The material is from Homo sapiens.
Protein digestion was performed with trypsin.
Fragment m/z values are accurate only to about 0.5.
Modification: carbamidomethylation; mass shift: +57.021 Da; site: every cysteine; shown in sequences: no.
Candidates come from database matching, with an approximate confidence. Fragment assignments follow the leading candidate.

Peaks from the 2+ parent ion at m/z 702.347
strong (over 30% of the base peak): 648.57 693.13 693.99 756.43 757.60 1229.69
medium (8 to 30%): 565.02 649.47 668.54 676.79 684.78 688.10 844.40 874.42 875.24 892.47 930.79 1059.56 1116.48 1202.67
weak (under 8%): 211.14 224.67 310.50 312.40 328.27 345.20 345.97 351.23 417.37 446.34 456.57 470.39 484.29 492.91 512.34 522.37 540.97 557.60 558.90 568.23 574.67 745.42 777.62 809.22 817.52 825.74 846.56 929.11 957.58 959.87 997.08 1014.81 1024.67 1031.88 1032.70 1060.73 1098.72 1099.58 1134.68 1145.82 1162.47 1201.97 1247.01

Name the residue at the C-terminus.
Arginine, i.e. R.

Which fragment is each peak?
345.20 is y3, 484.29 is a4, 512.34 is b4, 648.57 is y6, 649.47 is y6 iso1, 693.13 is precursor-H2O++, 745.42 is y7-H2O, 756.43 is b6, 757.60 is b6 iso1, 874.42 is y8-H2O, 875.24 is y8-H2O iso1, 892.47 is y8, 1059.56 is b9, 1060.73 is b9 iso1, 1116.48 is b10, 1229.69 is b11

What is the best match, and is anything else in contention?
LQNREDSSEGIR
Confidence: near certain

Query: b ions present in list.
b4, b6, b9, b10 and b11.

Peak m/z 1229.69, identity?
That peak, m/z 1229.69, is b11: the first 11 residues (LQNREDSSEGI), charge 1+.